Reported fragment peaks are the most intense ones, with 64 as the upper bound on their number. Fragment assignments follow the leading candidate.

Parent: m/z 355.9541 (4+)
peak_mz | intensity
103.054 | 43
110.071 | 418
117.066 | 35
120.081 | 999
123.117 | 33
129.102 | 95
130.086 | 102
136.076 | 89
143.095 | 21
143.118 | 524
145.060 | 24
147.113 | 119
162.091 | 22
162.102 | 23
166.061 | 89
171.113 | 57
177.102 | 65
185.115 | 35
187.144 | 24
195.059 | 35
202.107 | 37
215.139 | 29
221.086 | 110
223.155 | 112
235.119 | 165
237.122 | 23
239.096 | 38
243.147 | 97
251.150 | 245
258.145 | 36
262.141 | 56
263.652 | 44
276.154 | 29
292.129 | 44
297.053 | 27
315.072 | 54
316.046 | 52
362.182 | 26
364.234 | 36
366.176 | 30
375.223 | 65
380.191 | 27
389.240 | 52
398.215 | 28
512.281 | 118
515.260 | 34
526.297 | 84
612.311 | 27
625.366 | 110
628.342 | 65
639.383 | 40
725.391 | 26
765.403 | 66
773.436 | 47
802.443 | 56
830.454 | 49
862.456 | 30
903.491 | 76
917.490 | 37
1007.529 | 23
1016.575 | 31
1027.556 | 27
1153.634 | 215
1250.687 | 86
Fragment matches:
- 147.113: y1 +K
- 276.154: y2 +E
- 389.240: y3 +L
- 526.297: y4 +H
- 263.652: y4^2
- 639.383: y5 +L
- 802.443: y6 +Y
- 903.491: y7 +T
- 1016.575: y8 +L
- 1153.634: y9 +H
- 1250.687: y10 +P
- 171.113: b2 +GL
- 129.102: y1-H2O
- 130.086: y1-NH3
- 258.145: y2-H2O
- 143.118: a2
- 362.182: internal HLE-H2O
- 364.234: internal LHL
- 380.191: internal HLE
- 515.260: internal HLTY
- 612.311: internal PHLTY
- 110.071: Imm-H
- 136.076: Imm-Y
First choice: GLPHLTYLHLEK
Confidence in the match: almost certain, 99%
Modified residues: none
Calculated monoisotopic mass: 1419.7874 Da
Mass error: -0.1 ppm
Share of listed intensity explained: 41%
Cleavages seen: 10 of 11
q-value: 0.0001
Protein: Chondroadherin-like protein (chadlb, F1Q881)
Protein positions: 478-489
Organism: Danio rerio
Observed mass: 1419.787 Da
Stretches of unproven order: G1-L2

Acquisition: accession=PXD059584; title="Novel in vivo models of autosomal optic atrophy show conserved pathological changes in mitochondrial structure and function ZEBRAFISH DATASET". The origin of the sample is Danio rerio. Sample details: material: larval heads. Peptides were generated by digestion with trypsin. Instrument of acquisition: Q Exactive. Where isotope peaks gave a fragment's charge, it was converted to its singly charged m/z.